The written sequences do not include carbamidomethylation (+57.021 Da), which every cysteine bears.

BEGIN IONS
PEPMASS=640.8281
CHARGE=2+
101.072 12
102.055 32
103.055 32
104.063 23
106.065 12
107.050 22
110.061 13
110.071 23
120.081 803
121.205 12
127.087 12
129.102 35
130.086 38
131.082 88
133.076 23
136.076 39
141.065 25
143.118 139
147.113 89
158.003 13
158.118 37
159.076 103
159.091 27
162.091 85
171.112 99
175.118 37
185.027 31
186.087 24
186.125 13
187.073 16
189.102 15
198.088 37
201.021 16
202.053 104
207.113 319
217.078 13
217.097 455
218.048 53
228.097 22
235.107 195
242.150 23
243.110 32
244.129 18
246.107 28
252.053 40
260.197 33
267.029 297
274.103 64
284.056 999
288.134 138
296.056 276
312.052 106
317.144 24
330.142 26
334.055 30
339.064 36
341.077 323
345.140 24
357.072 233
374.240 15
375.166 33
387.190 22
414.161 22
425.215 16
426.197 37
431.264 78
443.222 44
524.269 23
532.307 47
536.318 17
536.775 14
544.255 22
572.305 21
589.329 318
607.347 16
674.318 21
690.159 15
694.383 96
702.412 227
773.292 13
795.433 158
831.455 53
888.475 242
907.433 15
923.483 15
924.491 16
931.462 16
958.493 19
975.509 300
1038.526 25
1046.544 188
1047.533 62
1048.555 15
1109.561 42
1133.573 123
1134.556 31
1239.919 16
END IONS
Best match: FSASGELGTGNIK
Confidence: firm
Competing matches: n/a
Mods: none; Molecular formula: C55H89N15O20; Calculated monoisotopic mass: 1279.6408 Da; Bonds covered: 12 of 12; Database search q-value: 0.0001; Source protein: Proliferating cell nuclear antigen (pcna, Q9PTP1); Position in protein: 169-181; Organism: Danio rerio; Residues the ladder does not order: none
Annotated peaks: 147.113 y1; 260.197 y2; 374.240 y3; 431.264 y4; 532.307 y5; 589.329 y6; 702.412 y7; 831.455 y8; 888.475 y9; 975.509 y10; 1046.544 y11; 1133.573 y12; 235.107 b2; 1134.556 b12; 129.102 y1-H2O; 130.086 y1-NH3; 572.305 y6-NH3; 958.493 y10-NH3; 217.097 b2-H2O; 288.134 b3-H2O; 375.166 b4-H2O; 674.318 b7-H2O; 207.113 a2; 131.082 internal-SA-CO; 141.065 internal-SA-H2O; 143.118 internal-LG-CO; 159.076 internal-SA; 171.112 internal-LG; 187.073 internal-GE; 228.097 internal-SAS-H2O; 246.107 internal-SAS; 274.103 internal-SGE; 330.142 internal-GTGN; 345.140 internal-ASGE; 387.190 internal-SGEL; 102.055 E immonium; 120.081 F immonium

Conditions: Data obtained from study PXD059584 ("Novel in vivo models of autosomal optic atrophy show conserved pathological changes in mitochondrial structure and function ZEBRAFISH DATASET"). The analysed material came from Danio rerio. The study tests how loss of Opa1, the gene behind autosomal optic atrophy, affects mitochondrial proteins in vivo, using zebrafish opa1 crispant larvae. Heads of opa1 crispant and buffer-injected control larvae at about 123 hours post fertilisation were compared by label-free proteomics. Recorded for this sample: material: larval heads. Protein cleavage by trypsin. The experiment used Q Exactive as its mass spectrometer. Fragments with a clear isotope pattern were recalculated as singly charged ions.